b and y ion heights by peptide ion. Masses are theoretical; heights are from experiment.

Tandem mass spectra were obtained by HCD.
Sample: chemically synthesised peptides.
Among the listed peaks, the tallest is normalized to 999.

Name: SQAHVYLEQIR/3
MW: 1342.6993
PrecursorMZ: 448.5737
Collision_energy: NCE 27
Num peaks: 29
175.12 178 y1
208.63 20 y3^2
212.60 9 b4^2
216.10 224 b2
262.13 25 b5^2
273.16 21 y4^2
287.14 14 b3
288.20 191 y2
329.70 43 y5^2
343.67 72 b6^2
400.21 28 b7^2
411.23 29 y6^2
416.26 574 y3
424.19 175 b4
460.76 11 y7^2
464.73 20 b8^2
523.26 263 b5
529.29 171 y8^2
545.30 999 y4
564.81 650 y9^2
628.84 91 y10^2
658.39 559 y5
686.33 483 b6
799.41 162 b7
821.45 427 y6
920.52 288 y7
928.45 40 b8
1056.51 8 b9
1057.58 9 y8

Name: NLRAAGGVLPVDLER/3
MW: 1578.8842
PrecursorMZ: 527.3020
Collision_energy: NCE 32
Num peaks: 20
175.12 50 y1
228.13 4 b2
304.16 11 y2
320.68 9 b7^2
364.70 385 y6^2
370.21 26 b8^2
384.24 9 b3
417.25 89 y3
421.24 36 y7^2
426.76 5 b9^2
526.31 10 b5
527.80 18 y10^2
532.27 191 y4
583.33 9 b6
631.34 156 y5
640.35 240 b7
728.39 999 y6
739.42 749 b8
841.48 51 y7
852.51 233 b9

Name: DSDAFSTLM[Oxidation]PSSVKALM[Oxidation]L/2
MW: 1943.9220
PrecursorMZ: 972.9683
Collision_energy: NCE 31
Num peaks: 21
203.07 56 b2
279.14 199 y2
318.09 241 b3
389.13 311 b4
392.22 51 y3
463.26 14 y4
536.20 176 b5
591.35 227 y5
623.23 24 b6
690.42 59 y6
724.28 47 b7
777.45 54 y7
778.91 26 y14^2
837.36 95 b8
864.49 24 y8
961.54 999 y9
984.40 75 b9
1108.57 255 y10
1221.66 91 y11
1322.71 77 y12
1409.74 118 y13

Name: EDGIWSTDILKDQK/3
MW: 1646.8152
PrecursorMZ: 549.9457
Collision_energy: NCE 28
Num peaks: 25
147.11 29 y1
245.08 42 b2
259.65 3 y4^2
275.17 140 y2
302.10 80 b3
316.19 4 y5^2
372.73 13 y6^2
390.20 39 y3
415.18 19 b4
430.25 24 y7^2
480.77 85 y8^2
518.29 46 y4
524.29 514 y9^2
601.26 5 b5
617.33 999 y10^2
631.38 64 y5
673.87 27 y11^2
702.38 120 y12^2
744.46 32 y6
759.89 31 y13^2
859.49 36 y7
904.37 3 b8
960.54 66 y8
1047.57 46 y9
1233.65 8 y10

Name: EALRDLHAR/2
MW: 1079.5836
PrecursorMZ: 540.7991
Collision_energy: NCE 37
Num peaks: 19
175.12 999 y1
201.09 257 b2
246.16 249 y2
248.65 15 y4^2
314.17 15 b3
349.70 15 b6^2
383.21 238 y3
384.22 91 y6^2
418.22 294 b7^2
440.76 41 y7^2
453.74 93 b8^2
470.27 122 b4
476.28 547 y8^2
496.30 732 y4
585.30 662 b5
611.33 482 y5
698.38 316 b6
835.44 294 b7
906.48 212 b8

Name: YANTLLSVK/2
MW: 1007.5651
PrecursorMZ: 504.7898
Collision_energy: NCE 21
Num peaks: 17
147.11 48 y1
235.11 599 b2
246.18 27 y2
333.21 129 y3
349.15 89 b3
387.74 43 y7^2
423.26 3 y8^2
446.30 121 y4
450.20 51 b4
559.38 134 y5
563.28 41 b5
660.43 182 y6
676.37 27 b6
763.40 3 b7
774.47 999 y7
845.51 288 y8
862.47 4 b8

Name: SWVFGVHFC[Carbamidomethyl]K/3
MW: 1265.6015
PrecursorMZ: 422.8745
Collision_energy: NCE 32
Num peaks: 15
147.11 231 y1
274.12 964 b2
296.14 352 y4^2
307.14 404 y2
345.67 92 y5^2
373.19 36 b3
374.18 376 y6^2
447.72 809 y7^2
454.21 538 y3
497.25 229 y8^2
591.27 652 y4
690.34 96 y5
747.36 999 y6
894.43 622 y7
993.50 51 y8

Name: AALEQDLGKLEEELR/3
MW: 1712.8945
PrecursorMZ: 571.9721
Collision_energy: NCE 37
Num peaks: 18
143.08 413 b2
175.12 426 y1
256.17 336 b3
288.20 569 y2
417.25 170 y3
458.76 172 y7^2
543.81 149 y9^2
546.29 336 y4
601.32 243 y10^2
675.33 519 y5
729.88 490 y12^2
786.42 365 y13^2
788.41 999 y6
916.51 341 y7
926.49 122 b9
973.53 794 y8
1086.62 432 y9
1201.64 242 y10

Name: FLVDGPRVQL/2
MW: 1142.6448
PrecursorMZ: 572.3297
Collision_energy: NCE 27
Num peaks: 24
132.10 29 y1
260.16 18 y2
261.16 882 b2
306.70 2 y5^2
335.21 6 y6^2
359.23 4 y3
360.23 71 b3
392.72 2 y7^2
393.22 4 b7^2
442.25 52 y8^2
442.75 21 b8^2
475.26 56 b4
498.80 19 y9^2
506.78 20 b9^2
515.33 7 y4
532.28 11 b5
612.38 152 y5
669.40 583 y6
784.43 760 y7
785.43 211 b7
883.50 999 y8
884.50 347 b8
996.58 73 y9
1012.56 24 b9

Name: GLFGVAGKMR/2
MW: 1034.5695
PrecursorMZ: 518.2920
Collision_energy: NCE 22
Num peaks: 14
171.11 59 b2
175.12 46 y1
318.18 87 b3
359.71 160 y7^2
375.20 129 b4
433.24 999 y8^2
474.27 152 b5
489.78 210 y9^2
491.28 237 y4
545.31 111 b6
562.31 590 y5
661.38 113 y6
718.40 390 y7
865.47 206 y8